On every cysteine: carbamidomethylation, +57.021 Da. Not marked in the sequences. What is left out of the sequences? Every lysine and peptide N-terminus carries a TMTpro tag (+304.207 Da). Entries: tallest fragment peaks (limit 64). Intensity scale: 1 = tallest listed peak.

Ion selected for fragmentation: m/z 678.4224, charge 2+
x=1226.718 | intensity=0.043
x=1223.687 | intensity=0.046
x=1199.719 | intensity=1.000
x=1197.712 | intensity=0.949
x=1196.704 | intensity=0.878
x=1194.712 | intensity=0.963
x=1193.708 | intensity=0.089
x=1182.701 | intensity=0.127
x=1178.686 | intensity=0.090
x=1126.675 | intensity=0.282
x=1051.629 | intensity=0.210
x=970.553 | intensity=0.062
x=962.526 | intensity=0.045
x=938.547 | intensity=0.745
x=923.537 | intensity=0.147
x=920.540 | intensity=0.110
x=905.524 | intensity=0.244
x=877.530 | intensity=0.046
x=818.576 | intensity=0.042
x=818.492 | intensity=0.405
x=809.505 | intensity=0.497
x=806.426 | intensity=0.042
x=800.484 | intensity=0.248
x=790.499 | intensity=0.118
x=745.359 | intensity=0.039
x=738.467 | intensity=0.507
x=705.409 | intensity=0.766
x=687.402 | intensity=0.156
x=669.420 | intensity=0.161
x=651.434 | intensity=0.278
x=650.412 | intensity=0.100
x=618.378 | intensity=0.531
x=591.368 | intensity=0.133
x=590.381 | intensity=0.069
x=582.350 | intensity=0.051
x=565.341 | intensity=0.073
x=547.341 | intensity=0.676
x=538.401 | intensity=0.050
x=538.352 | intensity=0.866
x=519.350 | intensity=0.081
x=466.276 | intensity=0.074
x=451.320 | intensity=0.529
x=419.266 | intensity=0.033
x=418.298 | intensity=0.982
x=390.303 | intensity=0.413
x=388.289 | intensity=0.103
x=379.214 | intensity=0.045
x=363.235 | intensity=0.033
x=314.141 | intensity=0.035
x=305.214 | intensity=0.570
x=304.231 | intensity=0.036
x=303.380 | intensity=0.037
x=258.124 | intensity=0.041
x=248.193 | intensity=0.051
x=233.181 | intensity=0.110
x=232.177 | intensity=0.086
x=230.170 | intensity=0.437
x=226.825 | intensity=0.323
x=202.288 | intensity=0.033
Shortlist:
1) IEASISK: very high
Modifications: only the fixed ones
Formula: C48[13C]14H108N10[15N]4O18
Calculated mass: 1354.8317 Da
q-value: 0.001
Neutral mass: 1354.830 Da
Matched peaks: 451.32 = y1, 538.35 = y2, 651.43 = y3, 738.47 = y4, 809.51 = y5, 938.55 = y6, 418.30 = b1, 547.34 = b2, 618.38 = b3, 705.41 = b4, 818.49 = b5, 905.52 = b6, 920.54 = y6-H2O, 687.40 = b4-H2O, 800.48 = b5-H2O, 390.30 = a1, 519.35 = a2, 590.38 = a3, 790.50 = a5, 877.53 = a6, 669.42 = prec-H2O++, 305.21 = whole tag

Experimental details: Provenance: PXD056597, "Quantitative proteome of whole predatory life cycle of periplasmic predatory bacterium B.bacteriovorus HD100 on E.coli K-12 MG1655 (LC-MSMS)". The sample analysed here came from Bdellovibrio bacteriovorus HD100. The study measures the proteome of the predatory bacterium Bdellovibrio bacteriovorus HD100 across its whole predatory life cycle on Escherichia coli K-12 MG1655 prey, sampling from 15 min to 7 h after mixing, plus attack-phase predator and prey-only controls. Each biological replicate (five in total) was TMTpro 18-plex labelled with a pooled reference, then fractionated at high pH before LC-MS/MS. Sample conditions: strain: HD100 and K-12 MG1655; material: cell pellet; genotype: wild type; medium: Ca/HEPES buffer. The protease used was trypsin. The mass spectrometer was Orbitrap Fusion Lumos.